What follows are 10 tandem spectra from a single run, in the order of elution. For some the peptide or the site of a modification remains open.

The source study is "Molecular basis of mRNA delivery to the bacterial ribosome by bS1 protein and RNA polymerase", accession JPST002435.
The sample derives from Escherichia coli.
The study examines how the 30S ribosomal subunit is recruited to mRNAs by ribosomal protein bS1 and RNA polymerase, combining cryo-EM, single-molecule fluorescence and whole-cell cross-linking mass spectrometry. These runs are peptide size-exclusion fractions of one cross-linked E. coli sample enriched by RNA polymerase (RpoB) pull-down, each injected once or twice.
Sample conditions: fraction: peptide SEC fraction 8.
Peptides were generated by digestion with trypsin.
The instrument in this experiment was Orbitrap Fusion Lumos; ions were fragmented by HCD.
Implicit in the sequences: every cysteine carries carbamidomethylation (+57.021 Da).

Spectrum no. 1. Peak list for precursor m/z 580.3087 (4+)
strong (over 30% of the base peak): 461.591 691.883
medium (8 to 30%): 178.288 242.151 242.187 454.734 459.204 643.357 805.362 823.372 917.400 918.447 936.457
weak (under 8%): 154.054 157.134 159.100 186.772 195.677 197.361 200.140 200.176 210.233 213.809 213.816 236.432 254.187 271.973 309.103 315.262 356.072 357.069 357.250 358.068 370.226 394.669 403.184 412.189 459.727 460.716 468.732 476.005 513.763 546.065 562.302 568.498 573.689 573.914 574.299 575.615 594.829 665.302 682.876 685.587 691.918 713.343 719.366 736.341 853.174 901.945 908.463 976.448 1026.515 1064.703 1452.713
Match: NLQHGDASIPPATQSHGHLPIK (90%)
Peak labels: 200.140 (a2); 242.151 (int LQ); 242.187 (y2-H2O); 357.250 (y3); 403.184 (b8-H2O++); 412.189 (b8++); 459.727 (b9-H2O++); 461.591 (y13+++); 468.732 (b9++); 594.829 (y11++); 643.357 (y12++); 665.302 (b6); 682.876 (y13-H2O++); 691.883 (y13++); 736.341 (b7); 805.362 (b8-H2O); 823.372 (b8); 908.463 (a9); 918.447 (b9-H2O); 936.457 (b9)

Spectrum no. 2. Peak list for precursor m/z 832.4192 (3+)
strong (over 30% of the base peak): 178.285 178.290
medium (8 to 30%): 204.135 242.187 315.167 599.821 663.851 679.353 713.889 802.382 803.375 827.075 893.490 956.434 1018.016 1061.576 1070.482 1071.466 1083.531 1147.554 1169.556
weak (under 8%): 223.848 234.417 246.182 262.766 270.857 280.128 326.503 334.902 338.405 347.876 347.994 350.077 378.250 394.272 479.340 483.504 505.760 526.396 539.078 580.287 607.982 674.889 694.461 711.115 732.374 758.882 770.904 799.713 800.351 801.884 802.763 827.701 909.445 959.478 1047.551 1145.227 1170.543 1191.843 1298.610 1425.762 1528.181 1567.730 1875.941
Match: GKEQHVTIPAHQVNAEFFEEGK (90%)
Peak labels: 204.135 (y2); 315.167 (b3); 580.287 (b5); 599.821 (b11++); 663.851 (b12++); 679.353 (b6); 801.884 (y14++); 893.490 (b8); 956.434 (y8); 1018.016 (y18-H2O++); 1061.576 (b10); 1070.482 (y9); 1169.556 (y10); 1425.762 (b13)

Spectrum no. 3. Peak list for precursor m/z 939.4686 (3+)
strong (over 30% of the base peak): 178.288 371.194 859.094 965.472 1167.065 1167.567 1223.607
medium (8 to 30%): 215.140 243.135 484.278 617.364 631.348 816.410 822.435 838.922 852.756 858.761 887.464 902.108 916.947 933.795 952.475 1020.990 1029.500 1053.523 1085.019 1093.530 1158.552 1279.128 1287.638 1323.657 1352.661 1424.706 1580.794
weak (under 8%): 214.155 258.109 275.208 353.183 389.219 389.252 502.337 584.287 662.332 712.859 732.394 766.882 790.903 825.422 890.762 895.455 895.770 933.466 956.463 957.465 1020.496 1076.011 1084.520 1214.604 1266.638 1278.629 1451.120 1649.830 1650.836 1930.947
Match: IEQLFQQPHDGVTGVNTGYDDLNKK (99%)
Peak labels: 215.140 (a2); 243.135 (b2); 258.109 (int EQ); 275.208 (y2); 353.183 (b3-H2O); 371.194 (b3); 389.219 (int QLF); 389.252 (y3); 484.278 (b4); 502.337 (y4); 584.287 (y10++); 617.364 (y5); 631.348 (b5); 662.332 (y12++); 712.859 (y13++); 732.394 (y6); 766.882 (b14-H2O++); 790.903 (y15++); 816.410 (b15-H2O++); 825.422 (b15++); 858.761 (y23+++); 859.094 (y23+++ iso1); 887.464 (b7); 895.455 (y7); 916.947 (y17++); 933.466 (p-H2O+++); 933.795 (p-NH3+++); 952.475 (y8); 956.463 (y18-H2O++); 965.472 (y18++); 1020.496 (y19-H2O++); 1020.990 (y19-NH3++); 1029.500 (y19++); 1053.523 (y9); 1084.520 (y20-H2O++); 1085.019 (y20-NH3++); 1093.530 (y20++); 1158.552 (y21-NH3++); 1167.065 (y21++); 1167.567 (y10); 1214.604 (y22-H2O++); 1223.607 (y22++); 1266.638 (y11); 1278.629 (y23-H2O++); 1279.128 (y23-NH3++); 1287.638 (y23++); 1323.657 (y12); 1424.706 (y13); 1580.794 (y15); 1649.830 (b15); 1650.836 (b15 iso1)

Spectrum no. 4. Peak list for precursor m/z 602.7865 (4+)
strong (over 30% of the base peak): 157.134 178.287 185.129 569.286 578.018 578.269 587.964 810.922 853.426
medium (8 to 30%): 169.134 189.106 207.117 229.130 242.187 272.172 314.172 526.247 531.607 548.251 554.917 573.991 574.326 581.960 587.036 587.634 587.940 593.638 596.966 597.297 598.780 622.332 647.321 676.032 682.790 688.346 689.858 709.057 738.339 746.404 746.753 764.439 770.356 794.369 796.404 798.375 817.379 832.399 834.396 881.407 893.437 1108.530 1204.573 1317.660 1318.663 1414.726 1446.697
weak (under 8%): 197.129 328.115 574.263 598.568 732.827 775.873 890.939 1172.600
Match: VPDDMAIAGFHGHDIGQVM[+15.9949]EPR (90%)
Peak labels: 169.134 (a2); 197.129 (b2); 272.172 (y2); 526.247 (b15+++); 548.251 (y4); 578.018 (y21++++); 578.269 (y21++++ iso1); 587.940 (b17+++); 647.321 (y5); 770.356 (y21+++); 798.375 (y14++); 817.379 (b16++); 832.399 (y7); 881.407 (b17++)

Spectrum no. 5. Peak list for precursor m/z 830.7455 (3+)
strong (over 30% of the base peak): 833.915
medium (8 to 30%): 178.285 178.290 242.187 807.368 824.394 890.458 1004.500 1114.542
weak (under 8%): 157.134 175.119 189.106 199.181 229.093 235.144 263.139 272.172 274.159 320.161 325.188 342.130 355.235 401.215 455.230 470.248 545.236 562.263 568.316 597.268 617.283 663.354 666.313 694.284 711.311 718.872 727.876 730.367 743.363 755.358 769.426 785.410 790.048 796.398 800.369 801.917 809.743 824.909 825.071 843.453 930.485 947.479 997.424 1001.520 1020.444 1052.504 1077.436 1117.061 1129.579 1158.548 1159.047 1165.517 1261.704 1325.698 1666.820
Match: VYGYNNIPDEPVQASLIM[+15.9949]GTHR (99%)
Peak labels: 175.119 (y1); 229.093 (int NN); 235.144 (a2); 263.139 (b2); 320.161 (b3); 325.188 (int NIP); 342.130 (int PDE); 470.248 (y4); 597.268 (b5); 617.283 (y5); 663.354 (y12++); 666.313 (int PDEPVQ); 694.284 (b6-NH3); 711.311 (b6); 718.872 (y13-H2O++); 727.876 (y13++); 730.367 (y6); 743.363 (y20+++); 796.398 (a7); 801.917 (y15-CH4SO++); 807.368 (b7-NH3); 824.394 (b7); 824.909 (y15-H2O++); 825.071 (p-NH3+++); 833.915 (y15++); 843.453 (y7); 890.458 (y16++); 930.485 (y8); 947.479 (y17++); 1001.520 (y9); 1004.500 (y18++); 1114.542 (y20++); 1129.579 (y10); 1158.548 (b21++); 1159.047 (b21++ iso1); 1165.517 (b10); 1261.704 (y12-CH4SO); 1325.698 (y12); 1666.820 (y15)

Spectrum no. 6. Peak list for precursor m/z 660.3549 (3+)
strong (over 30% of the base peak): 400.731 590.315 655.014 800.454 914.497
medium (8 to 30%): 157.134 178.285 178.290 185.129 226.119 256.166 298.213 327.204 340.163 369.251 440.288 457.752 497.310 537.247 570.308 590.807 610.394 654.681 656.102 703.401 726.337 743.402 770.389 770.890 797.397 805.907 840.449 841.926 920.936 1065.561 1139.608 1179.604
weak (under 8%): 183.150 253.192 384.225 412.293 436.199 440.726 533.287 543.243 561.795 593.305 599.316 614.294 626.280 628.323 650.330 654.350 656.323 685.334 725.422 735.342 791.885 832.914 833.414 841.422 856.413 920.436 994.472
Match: IAIAAGIDDPQNPIGTDAVK (99%)
Peak labels: 157.134 (a2); 185.129 (b2); 226.119 (int PQ); 256.166 (int AIA); 298.213 (b3); 327.204 (int AIAA); 340.163 (int PQN); 369.251 (b4); 400.731 (y8++); 412.293 (a5); 440.288 (b5); 457.752 (y9++); 497.310 (b6); 561.795 (y11-NH3++); 570.308 (y11++); 590.315 (y6); 610.394 (b7); 654.350 (p-H2O+++); 654.681 (p-NH3+++); 655.014 (p-NH3+++ iso1); 685.334 (y13++); 703.401 (y7); 725.422 (b8); 770.389 (y15++); 770.890 (y15++ iso1); 797.397 (y16-NH3++); 800.454 (y8); 805.907 (y16++); 832.914 (y17-NH3++); 833.414 (y17-NH3++ iso1); 840.449 (b9); 841.422 (y17++); 841.926 (y17++ iso1); 914.497 (y9); 1065.561 (b11); 1139.608 (y11); 1179.604 (b12)

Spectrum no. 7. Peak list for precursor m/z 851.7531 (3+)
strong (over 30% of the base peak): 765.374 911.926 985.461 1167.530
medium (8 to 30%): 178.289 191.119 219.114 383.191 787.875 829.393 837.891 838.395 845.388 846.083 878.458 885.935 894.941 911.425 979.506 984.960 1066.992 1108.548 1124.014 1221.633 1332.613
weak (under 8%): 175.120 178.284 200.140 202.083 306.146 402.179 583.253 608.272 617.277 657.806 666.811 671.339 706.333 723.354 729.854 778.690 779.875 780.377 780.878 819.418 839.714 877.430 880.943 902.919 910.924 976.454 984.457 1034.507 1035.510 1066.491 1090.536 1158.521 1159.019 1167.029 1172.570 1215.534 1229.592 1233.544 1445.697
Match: AKEDNIEM[+15.9949]QGTVLETLPNTMFR (90%)
Peak labels: 175.120 (y1); 200.140 (b2); 383.191 (y6++); 608.272 (b11-H2O++); 617.277 (b11++); 657.806 (b12-H2O++); 666.811 (b12++); 671.339 (b6); 723.354 (b13++); 765.374 (y6); 787.875 (b14++); 829.393 (b15-H2O++); 838.395 (b15++); 846.083 (p-NH3+++); 877.430 (y15++); 878.458 (y7); 885.935 (b16-H2O++); 894.941 (b16++); 979.506 (y8); 1090.536 (y9-H2O); 1108.548 (y9); 1215.534 (b11-H2O); 1221.633 (y10); 1233.544 (b11); 1332.613 (b12); 1445.697 (b13)

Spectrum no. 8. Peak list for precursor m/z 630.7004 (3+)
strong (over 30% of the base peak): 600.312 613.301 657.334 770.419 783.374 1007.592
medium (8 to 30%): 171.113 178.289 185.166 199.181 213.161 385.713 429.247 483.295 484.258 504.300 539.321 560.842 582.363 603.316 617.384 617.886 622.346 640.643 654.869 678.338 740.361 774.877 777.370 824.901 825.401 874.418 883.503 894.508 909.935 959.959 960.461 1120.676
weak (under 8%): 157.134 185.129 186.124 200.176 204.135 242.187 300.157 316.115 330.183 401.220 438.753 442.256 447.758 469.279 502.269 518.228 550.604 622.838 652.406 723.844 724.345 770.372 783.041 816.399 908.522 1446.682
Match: VLGGGVVPGSAILIGGNPGAGK (90%)
Peak labels: 157.134 (int AI-CO); 171.113 (int LG); 185.129 (int AI); 185.166 (a2); 186.124 (y2-H2O); 204.135 (y2); 213.161 (b2); 242.187 (a3); 385.713 (y9++); 429.247 (y5); 442.256 (y10++); 483.295 (b6); 539.321 (int PGSAIL); 582.363 (b7); 600.312 (y7); 654.869 (y15++); 657.334 (y8); 770.419 (y9); 883.503 (y10); 894.508 (b11); 1007.592 (b12); 1120.676 (b13)

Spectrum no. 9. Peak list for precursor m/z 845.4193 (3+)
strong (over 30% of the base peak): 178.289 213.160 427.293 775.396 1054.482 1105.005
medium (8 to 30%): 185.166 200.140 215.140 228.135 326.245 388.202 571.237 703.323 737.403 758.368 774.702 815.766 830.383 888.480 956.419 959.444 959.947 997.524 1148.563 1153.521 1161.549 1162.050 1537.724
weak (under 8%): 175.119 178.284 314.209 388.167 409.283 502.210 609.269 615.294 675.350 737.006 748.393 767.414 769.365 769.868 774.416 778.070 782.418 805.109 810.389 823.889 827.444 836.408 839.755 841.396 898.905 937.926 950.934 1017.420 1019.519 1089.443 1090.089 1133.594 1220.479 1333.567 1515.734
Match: MYGHLKGEVADAVSGMLTELQER (60%)
Peak labels: 175.119 (y1); 388.202 (y6++); 758.368 (b15++); 775.396 (y6); 823.889 (b16++); 888.480 (y7); 1019.519 (y8); 1515.734 (b15)

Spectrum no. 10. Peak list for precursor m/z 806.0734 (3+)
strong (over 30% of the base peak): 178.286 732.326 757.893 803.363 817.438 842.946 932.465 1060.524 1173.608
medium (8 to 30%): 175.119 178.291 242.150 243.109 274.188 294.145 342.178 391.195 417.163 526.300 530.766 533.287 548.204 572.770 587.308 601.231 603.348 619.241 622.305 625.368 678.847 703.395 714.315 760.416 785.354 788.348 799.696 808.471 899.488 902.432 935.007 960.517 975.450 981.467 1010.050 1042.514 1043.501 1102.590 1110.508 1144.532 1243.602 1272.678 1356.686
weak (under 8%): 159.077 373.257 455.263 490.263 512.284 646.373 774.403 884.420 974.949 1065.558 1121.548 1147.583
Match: SAEEMALAVNQVIQDGGGLCVVR (99%)
Peak labels: 159.077 (b2); 175.119 (y1); 242.150 (int IQ); 243.109 (int NQ); 274.188 (y2); 342.178 (int VNQ); 373.257 (y3); 417.163 (b4); 455.263 (int NQVI); 530.766 (y10++); 533.287 (y4); 548.204 (b5); 587.308 (y11++); 601.231 (b6-H2O); 619.241 (b6); 646.373 (y5); 703.395 (y6); 714.315 (b7-H2O); 732.326 (b7); 757.893 (y14++); 760.416 (y7); 785.354 (b8-H2O); 803.363 (b8); 817.438 (y8); 842.946 (y16++); 884.420 (b9-H2O); 899.488 (y17++); 902.432 (b9); 932.465 (y9); 935.007 (y18++); 1042.514 (y10-H2O); 1043.501 (y10-NH3); 1060.524 (y10); 1144.532 (b11); 1173.608 (y11); 1243.602 (b12); 1272.678 (y12); 1356.686 (b13)